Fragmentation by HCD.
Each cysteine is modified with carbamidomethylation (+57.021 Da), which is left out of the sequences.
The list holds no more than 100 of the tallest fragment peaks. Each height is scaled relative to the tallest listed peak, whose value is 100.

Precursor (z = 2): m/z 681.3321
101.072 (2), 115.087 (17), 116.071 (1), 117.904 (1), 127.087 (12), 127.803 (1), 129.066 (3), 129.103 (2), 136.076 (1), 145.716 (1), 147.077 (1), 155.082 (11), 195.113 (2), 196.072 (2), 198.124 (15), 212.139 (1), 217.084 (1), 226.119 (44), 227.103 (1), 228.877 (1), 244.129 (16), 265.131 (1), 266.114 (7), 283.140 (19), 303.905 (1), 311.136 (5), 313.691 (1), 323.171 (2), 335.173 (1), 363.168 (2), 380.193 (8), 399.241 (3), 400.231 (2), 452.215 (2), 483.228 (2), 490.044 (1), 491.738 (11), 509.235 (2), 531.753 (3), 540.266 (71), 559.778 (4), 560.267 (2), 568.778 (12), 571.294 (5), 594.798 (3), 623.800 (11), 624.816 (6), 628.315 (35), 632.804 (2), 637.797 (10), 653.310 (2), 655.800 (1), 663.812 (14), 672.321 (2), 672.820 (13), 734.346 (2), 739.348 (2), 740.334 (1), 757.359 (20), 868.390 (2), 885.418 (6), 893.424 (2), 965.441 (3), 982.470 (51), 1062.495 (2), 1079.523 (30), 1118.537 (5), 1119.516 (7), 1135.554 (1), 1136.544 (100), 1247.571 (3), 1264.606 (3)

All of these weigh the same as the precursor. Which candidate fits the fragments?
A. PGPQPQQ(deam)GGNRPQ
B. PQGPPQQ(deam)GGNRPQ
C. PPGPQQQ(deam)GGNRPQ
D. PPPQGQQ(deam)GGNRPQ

Choice B, PQGPPQQ(deam)GGNRPQ.

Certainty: almost certain
What each peak is:
147.077: y1
244.129: y2
400.231: y3
571.294: y5
628.315: y6
757.359: y7
885.418: y8
982.470: y9
491.738: y9^2
1079.523: y10
540.266: y10^2
1136.544: y11
568.778: y11^2
1264.606: y12
632.804: y12^2
226.119: b2
283.140: b3
380.193: b4
734.346: b7
1118.537: b11
129.066: y1-H2O
227.103: y2-NH3
740.334: y7-NH3
868.390: y8-NH3
965.441: y9-NH3
483.228: y9-NH3^2
1062.495: y10-NH3
531.753: y10-NH3^2
1119.516: y11-NH3
560.267: y11-NH3^2
1247.571: y12-NH3
265.131: b3-H2O
266.114: b3-NH3
363.168: b4-NH3
198.124: a2
672.321: precursor-H2O^2
672.820: precursor-NH3^2
127.087: int GP-CO
155.082: int GP
195.113: int PP
323.171: int PPQ
452.215: int PPQQ(deam)
509.235: int PPQQ(deam)G
101.072: Imm-Q